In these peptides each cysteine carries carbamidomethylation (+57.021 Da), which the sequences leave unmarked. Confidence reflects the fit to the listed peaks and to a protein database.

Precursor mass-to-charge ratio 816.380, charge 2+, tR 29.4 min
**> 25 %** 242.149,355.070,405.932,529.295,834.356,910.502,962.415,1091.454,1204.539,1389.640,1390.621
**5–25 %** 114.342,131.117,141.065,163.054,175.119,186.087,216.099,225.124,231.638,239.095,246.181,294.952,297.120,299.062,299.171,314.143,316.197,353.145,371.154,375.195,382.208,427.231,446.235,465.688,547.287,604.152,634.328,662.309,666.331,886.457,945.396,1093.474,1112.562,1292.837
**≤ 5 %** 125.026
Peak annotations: y1 at 175.12, y3 at 375.20, y4 at 446.24, y5 at 547.29, y6 at 662.31, y8 at 834.36, y9 at 962.42, y10 at 1091.45, y11 at 1204.54, b2 at 242.15, b3 at 299.17, b4 at 427.23, y9-17 at 945.40, b2-17 at 225.12, internal QG at 186.09, internal QGQ at 314.14
Best hit: LQGQLEQGDDTAAER with an M+1 precursor
Confidence: fairly high, 85%
Modified residues: none
Elemental formula: C65H107N21O28
Theoretical neutral mass: 1629.7594 Da
Bonds covered: 11 of 14
From protein: ATP-binding cassette sub-family F member 1 (ABCF1, Q8NE71)
Neutral mass: 1630.745 Da (M+1 peak)
Residues whose order the peaks leave open: L1-Q2, G8-D9, A13-E14

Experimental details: Organism: Homo sapiens. Enzyme used for proteolysis: trypsin. MS/MS fragmentation: HCD.